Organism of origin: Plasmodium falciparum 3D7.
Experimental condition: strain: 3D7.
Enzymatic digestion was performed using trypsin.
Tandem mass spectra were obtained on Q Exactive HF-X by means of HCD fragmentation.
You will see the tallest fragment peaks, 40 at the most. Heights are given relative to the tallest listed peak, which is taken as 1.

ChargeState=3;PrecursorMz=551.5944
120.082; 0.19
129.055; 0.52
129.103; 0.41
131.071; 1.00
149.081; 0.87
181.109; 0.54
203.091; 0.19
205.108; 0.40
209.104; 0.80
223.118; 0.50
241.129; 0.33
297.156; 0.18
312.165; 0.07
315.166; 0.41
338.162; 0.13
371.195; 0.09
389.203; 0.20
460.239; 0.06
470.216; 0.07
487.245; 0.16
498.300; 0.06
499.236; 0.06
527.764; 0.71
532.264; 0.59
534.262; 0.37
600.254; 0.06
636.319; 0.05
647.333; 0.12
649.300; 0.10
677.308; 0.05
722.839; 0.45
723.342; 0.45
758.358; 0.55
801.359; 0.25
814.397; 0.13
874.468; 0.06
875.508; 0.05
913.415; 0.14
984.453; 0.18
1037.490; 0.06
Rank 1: HAFNEPRPGDWGNR (very high, 99%)
Elemental formula: C72H101N25O21
Monoisotopic mass: 1651.7604 Da
Precursor mass error: +0.6 ppm
Bonds covered: 7 of 13
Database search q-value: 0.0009
Source protein: 60S ribosomal protein L7, putative (PF3D7_0307200, O97250)
Taxon: Plasmodium falciparum
Observed mass: 1651.761 Da
Order not shown by the fragments: P6-R7, P8-D10, W11-R14
Marked peaks: 120.08 imm F, 181.11 a2, 209.10 b2, 338.16 b3-H2O, 470.22 b4, 527.76 y9++, 532.26 y4, 649.30 y11++, 722.84 y12++, 723.34 y12++ M+1, 758.36 y13++, 801.36 y7, 1037.49 y9-NH3